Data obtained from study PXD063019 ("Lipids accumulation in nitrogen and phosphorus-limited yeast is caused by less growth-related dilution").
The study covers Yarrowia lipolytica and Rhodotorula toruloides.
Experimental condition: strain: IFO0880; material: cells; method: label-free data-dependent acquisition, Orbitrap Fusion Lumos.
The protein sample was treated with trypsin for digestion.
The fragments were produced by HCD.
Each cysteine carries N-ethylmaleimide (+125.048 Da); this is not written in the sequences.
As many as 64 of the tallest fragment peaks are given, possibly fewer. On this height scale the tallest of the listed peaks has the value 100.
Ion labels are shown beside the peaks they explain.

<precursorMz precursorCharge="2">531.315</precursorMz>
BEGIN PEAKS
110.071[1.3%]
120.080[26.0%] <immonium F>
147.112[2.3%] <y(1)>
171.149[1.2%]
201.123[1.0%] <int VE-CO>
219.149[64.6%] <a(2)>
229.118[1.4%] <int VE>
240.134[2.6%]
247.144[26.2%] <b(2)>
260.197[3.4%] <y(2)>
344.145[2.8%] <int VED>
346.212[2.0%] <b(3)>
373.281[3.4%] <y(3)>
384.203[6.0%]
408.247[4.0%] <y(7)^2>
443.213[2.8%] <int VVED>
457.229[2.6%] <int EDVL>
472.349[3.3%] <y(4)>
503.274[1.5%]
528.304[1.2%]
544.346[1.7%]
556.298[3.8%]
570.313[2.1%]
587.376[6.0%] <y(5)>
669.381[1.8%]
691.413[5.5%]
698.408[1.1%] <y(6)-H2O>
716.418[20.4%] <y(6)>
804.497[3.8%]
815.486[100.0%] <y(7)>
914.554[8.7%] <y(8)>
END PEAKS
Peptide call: FVVEDVLLK
ID confidence: 0.99
Close rivals: -
Calculated monoisotopic mass: 1060.6168 Da
Share of listed intensity explained: 90%
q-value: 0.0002
Stretches of unproven order: none